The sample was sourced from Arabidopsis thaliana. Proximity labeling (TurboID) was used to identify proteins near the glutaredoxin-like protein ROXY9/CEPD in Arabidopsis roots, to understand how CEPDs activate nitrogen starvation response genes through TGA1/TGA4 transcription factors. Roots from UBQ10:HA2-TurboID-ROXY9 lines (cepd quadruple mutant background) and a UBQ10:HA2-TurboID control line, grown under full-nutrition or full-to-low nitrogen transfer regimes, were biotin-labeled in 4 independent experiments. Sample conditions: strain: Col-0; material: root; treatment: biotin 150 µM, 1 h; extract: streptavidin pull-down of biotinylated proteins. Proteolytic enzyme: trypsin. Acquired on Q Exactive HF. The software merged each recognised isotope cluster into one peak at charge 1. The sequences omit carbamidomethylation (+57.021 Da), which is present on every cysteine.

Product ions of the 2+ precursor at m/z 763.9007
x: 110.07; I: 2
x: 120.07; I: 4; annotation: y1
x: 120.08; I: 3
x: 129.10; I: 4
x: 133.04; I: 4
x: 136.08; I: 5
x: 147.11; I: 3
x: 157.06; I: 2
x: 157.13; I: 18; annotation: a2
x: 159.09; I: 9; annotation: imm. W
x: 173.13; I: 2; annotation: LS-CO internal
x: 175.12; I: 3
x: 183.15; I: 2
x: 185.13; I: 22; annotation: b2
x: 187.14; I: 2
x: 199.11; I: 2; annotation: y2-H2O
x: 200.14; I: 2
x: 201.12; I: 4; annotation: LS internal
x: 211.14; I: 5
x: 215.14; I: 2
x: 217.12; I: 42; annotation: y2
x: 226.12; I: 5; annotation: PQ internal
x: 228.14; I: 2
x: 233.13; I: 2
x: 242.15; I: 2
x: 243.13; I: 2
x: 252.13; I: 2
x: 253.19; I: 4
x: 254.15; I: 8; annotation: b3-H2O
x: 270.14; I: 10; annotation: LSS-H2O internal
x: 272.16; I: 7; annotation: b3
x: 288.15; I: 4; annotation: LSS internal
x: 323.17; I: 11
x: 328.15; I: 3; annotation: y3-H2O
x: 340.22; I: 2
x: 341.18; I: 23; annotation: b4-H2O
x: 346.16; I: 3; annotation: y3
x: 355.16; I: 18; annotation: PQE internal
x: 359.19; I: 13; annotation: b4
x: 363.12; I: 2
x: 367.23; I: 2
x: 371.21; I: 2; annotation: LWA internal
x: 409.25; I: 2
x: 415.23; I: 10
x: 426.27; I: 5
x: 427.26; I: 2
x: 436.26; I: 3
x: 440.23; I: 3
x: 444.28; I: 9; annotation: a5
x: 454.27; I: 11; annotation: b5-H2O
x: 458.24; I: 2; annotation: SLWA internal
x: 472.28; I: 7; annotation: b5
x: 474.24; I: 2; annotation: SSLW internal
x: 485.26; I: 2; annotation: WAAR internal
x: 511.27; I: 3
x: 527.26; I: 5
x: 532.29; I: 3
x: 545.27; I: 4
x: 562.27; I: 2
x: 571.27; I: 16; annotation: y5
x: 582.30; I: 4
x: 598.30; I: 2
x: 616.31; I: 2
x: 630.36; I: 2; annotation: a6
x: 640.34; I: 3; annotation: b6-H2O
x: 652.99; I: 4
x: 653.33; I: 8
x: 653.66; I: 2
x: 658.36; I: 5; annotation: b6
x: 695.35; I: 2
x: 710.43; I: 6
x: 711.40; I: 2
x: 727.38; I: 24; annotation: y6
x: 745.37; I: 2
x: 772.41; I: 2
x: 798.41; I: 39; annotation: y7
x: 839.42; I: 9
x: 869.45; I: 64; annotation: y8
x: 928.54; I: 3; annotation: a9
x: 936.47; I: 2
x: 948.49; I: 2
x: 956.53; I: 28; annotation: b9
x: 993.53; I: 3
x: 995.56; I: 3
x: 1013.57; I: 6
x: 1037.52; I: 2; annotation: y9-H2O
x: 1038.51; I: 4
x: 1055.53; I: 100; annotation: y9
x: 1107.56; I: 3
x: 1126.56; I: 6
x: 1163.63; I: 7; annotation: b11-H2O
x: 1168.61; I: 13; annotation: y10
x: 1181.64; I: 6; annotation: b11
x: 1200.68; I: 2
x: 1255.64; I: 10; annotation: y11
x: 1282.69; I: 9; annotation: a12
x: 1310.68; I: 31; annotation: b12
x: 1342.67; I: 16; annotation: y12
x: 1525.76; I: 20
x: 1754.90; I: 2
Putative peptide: ALSSLWAARPQEPT
Chance of being right: 0.99
Modifications: none
Elemental formula: C68H107N19O21
Monoisotopic mass: 1525.7889 Da
Mass error: -1.3 ppm
Intensity explained: 75%
Bonds covered: 11 of 13
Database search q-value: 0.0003
Residues the ladder does not order: A1-L2, P10-Q11